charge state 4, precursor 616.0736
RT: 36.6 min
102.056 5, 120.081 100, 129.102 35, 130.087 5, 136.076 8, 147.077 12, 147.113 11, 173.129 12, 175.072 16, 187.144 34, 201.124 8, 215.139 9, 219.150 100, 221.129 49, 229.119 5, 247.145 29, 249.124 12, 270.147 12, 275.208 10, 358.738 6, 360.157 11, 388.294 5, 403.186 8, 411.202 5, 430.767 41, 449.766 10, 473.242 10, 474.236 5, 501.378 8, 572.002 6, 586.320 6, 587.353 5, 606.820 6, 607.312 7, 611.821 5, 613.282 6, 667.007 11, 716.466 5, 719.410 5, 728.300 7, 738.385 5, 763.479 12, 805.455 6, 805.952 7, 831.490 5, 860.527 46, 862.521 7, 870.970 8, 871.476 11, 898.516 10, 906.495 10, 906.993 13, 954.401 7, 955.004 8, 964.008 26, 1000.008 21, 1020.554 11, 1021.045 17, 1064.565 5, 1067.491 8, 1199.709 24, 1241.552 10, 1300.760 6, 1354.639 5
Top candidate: TFTIADYAKLDFDEDSGKIALK (highly likely)
PTMs: none
Formula: C112H173N25O37
Theoretical neutral mass: 2460.2424 Da
Precursor mass error: +9.3 ppm
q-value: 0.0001
Source protein: S-layer protein (slp, Q6M088)
Residues whose order the peaks leave open: T1-F2, T3-I4, A5-D11, F12-E14, S16-L21
Annotation: 120.081 -> imm. F; 221.129 -> a2; 129.102 -> y1-H2O; 1000.008 -> y18++; 249.124 -> b2; 667.007 -> y18+++; 147.113 -> y1; 136.076 -> imm. Y; 358.738 -> y7++; 611.821 -> y11++; 130.087 -> y1-NH3; 102.056 -> imm. E; 738.385 -> y20+++; 831.490 -> y8; 716.466 -> y7

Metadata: The study covers Nitratidesulfovibrio vulgaris str. Hildenborough and Methanococcus maripaludis S2. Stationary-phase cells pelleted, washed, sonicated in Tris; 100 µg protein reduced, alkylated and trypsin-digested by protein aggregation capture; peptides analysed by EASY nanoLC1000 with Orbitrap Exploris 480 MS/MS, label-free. The sample: treatment: monoculture; material: whole cells; medium: CCMA medium, anaerobic, 37 °C; time: stationary phase. Digestion: trypsin. Note that the data were acquired on Orbitrap Exploris 480 with HCD fragmentation.